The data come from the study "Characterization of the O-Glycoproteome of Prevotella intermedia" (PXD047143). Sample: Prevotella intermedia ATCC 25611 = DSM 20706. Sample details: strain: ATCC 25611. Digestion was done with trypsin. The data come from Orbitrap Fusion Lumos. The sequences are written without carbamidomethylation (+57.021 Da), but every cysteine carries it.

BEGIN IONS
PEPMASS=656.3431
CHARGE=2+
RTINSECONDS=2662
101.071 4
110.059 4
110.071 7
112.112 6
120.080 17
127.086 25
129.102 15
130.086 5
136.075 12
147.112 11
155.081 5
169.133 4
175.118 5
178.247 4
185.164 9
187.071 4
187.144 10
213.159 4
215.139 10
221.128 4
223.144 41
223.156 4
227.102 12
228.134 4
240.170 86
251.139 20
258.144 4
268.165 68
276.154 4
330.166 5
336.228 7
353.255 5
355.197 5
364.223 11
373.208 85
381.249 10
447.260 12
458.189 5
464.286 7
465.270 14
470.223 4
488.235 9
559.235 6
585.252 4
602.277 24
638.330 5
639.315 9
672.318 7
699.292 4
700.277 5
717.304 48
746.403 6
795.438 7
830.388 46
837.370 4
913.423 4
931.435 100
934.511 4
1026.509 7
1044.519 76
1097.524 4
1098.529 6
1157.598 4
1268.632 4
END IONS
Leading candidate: [+26.0157]-QLLTLDNDPEK - 0.85
Calculated monoisotopic mass: 1310.6718 Da | Precursor mass error: -0.1 ppm | Share of listed intensity explained: 78% | Observed mass: 1310.672 Da | Order not fixed by the main ion series: none
Peaks accounted for:
imm Q	101.07
a1	127.09
y1-H2O	129.10
y1-NH3	130.09
y1	147.11
b1	155.08
int(LT-CO)	187.14
int(LT)	215.14
int(PE)	227.10
a2	240.17
b2-NH3	251.14
y2-H2O	258.14
b2	268.17
y2	276.15
int(TLD)	330.17
a3	353.26
y3-H2O	355.20
b3-NH3	364.22
y3	373.21
b3	381.25
int(LDND)	458.19
b4-H2O	464.29
b4-NH3	465.27
y4-H2O	470.22
y4	488.24
y5-NH3	585.25
y5	602.28
y6-H2O	699.29
y6-NH3	700.28
y6	717.30
y7	830.39
y8-H2O	913.42
y8	931.44
y9-H2O	1026.51
y9	1044.52
y10	1157.60